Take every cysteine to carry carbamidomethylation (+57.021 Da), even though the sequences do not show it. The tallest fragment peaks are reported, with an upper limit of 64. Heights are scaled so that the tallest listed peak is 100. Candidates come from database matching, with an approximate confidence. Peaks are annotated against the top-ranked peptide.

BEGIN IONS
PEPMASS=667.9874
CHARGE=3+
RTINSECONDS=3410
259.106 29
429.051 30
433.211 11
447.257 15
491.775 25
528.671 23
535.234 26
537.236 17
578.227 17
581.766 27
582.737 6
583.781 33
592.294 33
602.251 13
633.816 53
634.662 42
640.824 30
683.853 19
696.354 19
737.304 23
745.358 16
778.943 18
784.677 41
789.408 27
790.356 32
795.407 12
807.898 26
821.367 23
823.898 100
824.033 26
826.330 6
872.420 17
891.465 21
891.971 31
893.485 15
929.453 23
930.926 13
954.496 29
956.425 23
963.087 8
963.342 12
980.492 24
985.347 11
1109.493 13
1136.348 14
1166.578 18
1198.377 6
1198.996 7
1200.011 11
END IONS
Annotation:
m/z 259.106: b3
m/z 447.257: y4
m/z 583.781: y11^2
m/z 683.853: y13^2
m/z 872.420: y16^2
m/z 891.465: y8-H2O
m/z 929.453: y17^2
m/z 980.492: y9
m/z 1166.578: y11
Best match: SGNVYDSLGEAYLADGDKK
P(correct): 0.90
Mods: none | Molecular formula: C86H132N22O33 | Calculated mass: 2000.9327 Da | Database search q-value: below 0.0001 | Stretches of unproven order: S1-G2, V4-D6, S7-L8, G9-E10, A11-D15, G16-K19

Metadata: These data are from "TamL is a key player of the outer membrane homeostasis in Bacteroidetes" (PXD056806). This one is from Flavobacterium johnsoniae. Sample details: medium: CYE medium. Protein cleavage by trypsin. The instrument in this experiment was timsTOF Pro.